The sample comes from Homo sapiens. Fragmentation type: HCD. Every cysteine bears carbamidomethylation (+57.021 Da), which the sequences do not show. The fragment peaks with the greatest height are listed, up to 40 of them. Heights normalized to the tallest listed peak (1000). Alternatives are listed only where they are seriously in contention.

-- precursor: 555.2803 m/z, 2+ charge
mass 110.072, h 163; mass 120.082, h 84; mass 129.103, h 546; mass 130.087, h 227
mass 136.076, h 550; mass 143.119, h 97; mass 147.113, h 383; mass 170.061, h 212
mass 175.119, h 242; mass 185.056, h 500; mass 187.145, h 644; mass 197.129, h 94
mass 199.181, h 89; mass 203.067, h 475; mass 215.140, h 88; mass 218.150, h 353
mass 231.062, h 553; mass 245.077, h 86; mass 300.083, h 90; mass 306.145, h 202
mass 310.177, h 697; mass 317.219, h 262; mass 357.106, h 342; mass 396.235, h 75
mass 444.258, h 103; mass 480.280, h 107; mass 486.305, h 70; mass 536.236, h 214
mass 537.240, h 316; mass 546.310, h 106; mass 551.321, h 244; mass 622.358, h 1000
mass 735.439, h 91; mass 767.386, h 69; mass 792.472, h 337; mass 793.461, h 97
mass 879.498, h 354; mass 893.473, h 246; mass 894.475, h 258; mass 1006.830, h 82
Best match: DDSGLAAYVAK
Chance of being right: 0.99
Other possibilities: none in contention
Modified residues: none | Calculated monoisotopic mass: 1108.5401 Da | Precursor mass error: +5.4 ppm | Backbone bonds with an ion: 9 of 10 | Taxon: Homo sapiens | Observed mass: 1108.546 Da | Residues the ladder does not order: none
Labelled peaks: 147.113 (y1+), 218.150 (y2+), 317.219 (y3+), 480.280 (y4+), 551.321 (y5+), 622.358 (y6+), 735.439 (y7+), 792.472 (y8+), 879.498 (y9+), 231.062 (b2+), 129.103 (y1-H2O+), 130.087 (y1-NH3+), 300.083 (b3-H2O+), 357.106 (b4-H2O+), 203.067 (a2+), 306.145 (int(AAY)), 136.076 (imm Y)